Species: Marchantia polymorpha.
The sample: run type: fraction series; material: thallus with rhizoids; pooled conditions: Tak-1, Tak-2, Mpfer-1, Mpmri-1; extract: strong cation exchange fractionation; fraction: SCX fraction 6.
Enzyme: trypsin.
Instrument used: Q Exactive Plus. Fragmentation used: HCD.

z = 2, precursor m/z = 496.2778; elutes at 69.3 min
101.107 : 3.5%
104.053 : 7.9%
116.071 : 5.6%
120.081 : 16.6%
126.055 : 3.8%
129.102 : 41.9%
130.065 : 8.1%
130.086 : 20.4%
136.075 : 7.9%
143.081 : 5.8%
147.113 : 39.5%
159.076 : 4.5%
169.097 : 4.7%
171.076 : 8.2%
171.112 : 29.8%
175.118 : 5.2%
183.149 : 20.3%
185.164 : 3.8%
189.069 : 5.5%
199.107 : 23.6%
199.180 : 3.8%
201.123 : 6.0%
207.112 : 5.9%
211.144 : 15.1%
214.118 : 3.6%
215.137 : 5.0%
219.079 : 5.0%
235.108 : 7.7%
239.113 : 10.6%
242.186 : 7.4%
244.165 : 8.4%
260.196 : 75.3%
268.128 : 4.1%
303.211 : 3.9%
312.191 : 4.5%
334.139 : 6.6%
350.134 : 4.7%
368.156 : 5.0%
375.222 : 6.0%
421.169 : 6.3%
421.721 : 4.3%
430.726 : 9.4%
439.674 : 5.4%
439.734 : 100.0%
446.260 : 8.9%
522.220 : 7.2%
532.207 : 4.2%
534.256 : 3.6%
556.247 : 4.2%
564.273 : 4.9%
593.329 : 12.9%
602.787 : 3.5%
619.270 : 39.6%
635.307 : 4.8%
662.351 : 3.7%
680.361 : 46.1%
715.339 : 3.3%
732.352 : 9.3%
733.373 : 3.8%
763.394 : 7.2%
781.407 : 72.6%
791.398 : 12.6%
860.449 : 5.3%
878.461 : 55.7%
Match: IPTSFADLK
Chance of being right: 99%
Other possibilities: none close
Chemical formula: C46H74N10O14
Theoretical neutral mass: 990.5386 Da
Share of listed intensity explained: 78%
Ions assigned: 439.734 [y8^2], 260.196 [y2], 781.407 [y7], 878.461 [y8], 680.361 [y6], 129.102 [y1-H2O], 619.270 [internal-PTSFAD], 147.113 [y1], 171.112 [internal-PT-CO], 199.107 [internal-PT], 130.086 [y1-NH3], 183.149 [a2], 120.081 [F immonium], 211.144 [b2], 593.329 [y5], 430.726 [y8-H2O^2], 732.352 [b7], 446.260 [y4], 235.108 [internal-SF], 242.186 [y2-H2O], 763.394 [y7-H2O], 334.139 [internal-FAD], 421.169 [internal-SFAD], 375.222 [y3], 207.112 [internal-SF-CO], 860.449 [y8-H2O], 312.191 [b3], 662.351 [y6-H2O], 101.107 [K immonium]